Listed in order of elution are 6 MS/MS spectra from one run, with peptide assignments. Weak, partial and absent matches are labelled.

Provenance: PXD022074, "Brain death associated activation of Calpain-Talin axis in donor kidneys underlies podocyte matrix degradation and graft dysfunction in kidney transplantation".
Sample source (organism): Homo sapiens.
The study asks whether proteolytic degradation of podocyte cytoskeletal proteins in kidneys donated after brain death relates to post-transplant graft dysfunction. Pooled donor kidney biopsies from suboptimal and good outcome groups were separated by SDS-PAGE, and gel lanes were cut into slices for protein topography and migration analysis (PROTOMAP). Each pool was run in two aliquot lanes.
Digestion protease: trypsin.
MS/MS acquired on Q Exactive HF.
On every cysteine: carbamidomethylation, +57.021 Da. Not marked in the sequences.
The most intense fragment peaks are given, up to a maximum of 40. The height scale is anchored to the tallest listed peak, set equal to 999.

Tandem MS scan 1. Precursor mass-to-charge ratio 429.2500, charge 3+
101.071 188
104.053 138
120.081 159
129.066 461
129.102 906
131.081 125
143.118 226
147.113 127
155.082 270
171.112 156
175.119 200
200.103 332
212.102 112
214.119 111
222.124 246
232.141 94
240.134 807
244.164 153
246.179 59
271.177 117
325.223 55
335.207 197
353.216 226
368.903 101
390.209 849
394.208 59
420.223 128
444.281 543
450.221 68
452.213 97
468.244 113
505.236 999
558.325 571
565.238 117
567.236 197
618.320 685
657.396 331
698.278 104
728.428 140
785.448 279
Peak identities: no assignments
Rank 1: unknown

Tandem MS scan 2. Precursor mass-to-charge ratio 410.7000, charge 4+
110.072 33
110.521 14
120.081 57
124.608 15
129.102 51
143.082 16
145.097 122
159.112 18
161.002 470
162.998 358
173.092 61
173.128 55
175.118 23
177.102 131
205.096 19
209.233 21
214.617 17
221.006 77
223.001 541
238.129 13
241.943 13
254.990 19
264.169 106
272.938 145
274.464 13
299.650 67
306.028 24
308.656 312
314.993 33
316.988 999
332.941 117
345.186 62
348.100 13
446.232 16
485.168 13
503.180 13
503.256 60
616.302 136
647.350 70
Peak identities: no assignments
Rank 1: no peptide assigned

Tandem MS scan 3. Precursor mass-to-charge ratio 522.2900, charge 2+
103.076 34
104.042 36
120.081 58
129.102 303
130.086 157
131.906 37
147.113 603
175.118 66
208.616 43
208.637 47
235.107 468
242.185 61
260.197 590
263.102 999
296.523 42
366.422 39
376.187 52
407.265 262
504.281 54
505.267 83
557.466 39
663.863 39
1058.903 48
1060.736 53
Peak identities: no assignments
Rank 1: unassigned

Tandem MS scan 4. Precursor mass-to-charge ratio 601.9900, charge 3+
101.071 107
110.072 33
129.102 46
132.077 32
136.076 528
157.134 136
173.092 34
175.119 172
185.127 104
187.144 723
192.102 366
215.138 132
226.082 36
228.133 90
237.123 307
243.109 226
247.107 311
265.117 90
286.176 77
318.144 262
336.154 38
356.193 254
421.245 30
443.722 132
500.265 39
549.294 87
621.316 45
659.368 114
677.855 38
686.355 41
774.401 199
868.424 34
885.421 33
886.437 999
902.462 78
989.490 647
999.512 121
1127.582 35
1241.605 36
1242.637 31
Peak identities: no assignments
Rank 1: no confident match

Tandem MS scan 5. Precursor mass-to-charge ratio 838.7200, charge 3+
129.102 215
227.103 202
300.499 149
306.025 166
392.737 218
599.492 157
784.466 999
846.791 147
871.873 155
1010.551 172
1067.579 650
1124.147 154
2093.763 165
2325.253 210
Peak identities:
mz,ion
784.466,y7
392.737,y7++
1010.551,y9
1067.579,y10
227.103,int(PE)
Rank 1: MDGLEEAHGM[+15.9949]SAAMGPEPVVQSVR (confidence 20%) / M[+15.9949]DGLEEAHGMSAAMGPEPVVQSVR (confidence 20%) / MDGLEEAHGMSAAM[+15.9949]GPEPVVQSVR (confidence 15%)
Too few site-determining ions to place the modification firmly.

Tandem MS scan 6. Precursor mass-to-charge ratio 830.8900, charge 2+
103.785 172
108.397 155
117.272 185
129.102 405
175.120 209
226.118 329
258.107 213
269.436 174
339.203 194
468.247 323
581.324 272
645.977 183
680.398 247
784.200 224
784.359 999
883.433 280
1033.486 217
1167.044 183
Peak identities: no assignments
Rank 1: none found